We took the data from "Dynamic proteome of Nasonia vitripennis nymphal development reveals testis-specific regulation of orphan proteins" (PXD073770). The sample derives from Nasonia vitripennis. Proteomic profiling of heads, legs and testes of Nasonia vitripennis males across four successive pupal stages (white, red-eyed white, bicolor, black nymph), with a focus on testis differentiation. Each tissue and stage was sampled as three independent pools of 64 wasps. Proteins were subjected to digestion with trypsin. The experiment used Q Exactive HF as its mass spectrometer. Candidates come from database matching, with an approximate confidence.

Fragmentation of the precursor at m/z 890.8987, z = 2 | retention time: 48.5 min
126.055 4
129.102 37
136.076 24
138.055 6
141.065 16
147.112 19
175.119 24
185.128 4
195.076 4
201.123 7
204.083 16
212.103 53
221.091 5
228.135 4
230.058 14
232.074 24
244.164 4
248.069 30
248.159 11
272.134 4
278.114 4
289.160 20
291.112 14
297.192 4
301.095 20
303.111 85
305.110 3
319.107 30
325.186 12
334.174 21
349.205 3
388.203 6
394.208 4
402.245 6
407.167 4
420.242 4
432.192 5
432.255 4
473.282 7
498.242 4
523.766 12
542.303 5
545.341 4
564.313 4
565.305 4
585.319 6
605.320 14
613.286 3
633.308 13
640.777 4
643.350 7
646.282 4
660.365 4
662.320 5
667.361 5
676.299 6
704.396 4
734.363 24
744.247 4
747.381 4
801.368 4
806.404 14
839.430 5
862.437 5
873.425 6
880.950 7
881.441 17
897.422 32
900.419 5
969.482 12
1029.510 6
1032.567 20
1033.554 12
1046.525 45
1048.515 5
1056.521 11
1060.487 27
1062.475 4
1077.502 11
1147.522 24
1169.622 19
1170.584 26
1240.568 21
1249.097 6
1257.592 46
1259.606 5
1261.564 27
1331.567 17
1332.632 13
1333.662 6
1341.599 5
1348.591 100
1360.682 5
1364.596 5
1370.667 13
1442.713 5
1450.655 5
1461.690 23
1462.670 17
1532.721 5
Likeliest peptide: C[Carbamidomethyl]AALM[Oxidation]AEPDELYPER
Estimated probability: 90%
Molecular formula: C75H117N19O27S2 | Bonds covered: 5 of 14 | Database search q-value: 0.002 | Source protein: Ubiquitin carboxyl-terminal hydrolase MINDY (100117171, A0A7M7IS22) | Protein positions: 11-25 | Observed mass: 1779.783 Da
Fragment assignments: 175.119 = y1 | 806.404 = y6 | 1147.522 = y9 | 232.074 = b2 | 303.111 = b3 | 136.076 = imm(Y)